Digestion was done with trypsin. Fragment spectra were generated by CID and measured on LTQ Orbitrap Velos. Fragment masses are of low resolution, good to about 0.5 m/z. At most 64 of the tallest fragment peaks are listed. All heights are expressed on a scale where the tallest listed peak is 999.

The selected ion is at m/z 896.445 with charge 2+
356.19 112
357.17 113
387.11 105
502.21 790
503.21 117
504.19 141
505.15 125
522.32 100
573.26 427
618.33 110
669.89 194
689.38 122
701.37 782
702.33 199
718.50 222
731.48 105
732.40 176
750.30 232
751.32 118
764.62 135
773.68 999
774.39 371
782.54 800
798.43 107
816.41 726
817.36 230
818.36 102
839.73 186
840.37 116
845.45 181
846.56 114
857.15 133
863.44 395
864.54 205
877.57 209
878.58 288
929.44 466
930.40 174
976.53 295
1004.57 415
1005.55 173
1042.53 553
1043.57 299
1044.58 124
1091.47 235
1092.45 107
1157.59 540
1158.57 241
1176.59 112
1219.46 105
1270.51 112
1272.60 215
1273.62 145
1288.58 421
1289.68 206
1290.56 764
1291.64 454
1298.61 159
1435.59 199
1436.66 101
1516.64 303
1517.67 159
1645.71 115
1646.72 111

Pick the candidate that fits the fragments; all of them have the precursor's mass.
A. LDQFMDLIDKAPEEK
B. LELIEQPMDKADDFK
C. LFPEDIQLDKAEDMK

Option A, LDQFMDLIDKAPEEK.

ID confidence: confident
What each peak is:
b3	357.17
y3-H2O	387.11
y4	502.21
y4 iso1	503.21
b4	504.19
y5	573.26
b5-NH3	618.33
y6	701.37
y6 iso1	702.33
y12²⁺	718.50
b6-H2O	732.40
b6	750.30
b6 iso1	751.32
y13²⁺	782.54
y7	816.41
y7 iso1	817.36
y14²⁺	840.37
b7-H2O	845.45
b7-H2O iso1	846.56
b7	863.44
b7 iso1	864.54
y8	929.44
y8 iso1	930.40
b8	976.53
y9	1042.53
y9 iso1	1043.57
b9	1091.47
b9 iso1	1092.45
y10	1157.59
y10 iso1	1158.57
b10	1219.46
b11-H2O	1272.60
y11	1288.58
y11 iso1	1289.68
b11	1290.56
b11 iso1	1291.64
y12	1435.59
y12 iso1	1436.66
b13	1516.64
b13 iso1	1517.67
b14	1645.71
b14 iso1	1646.72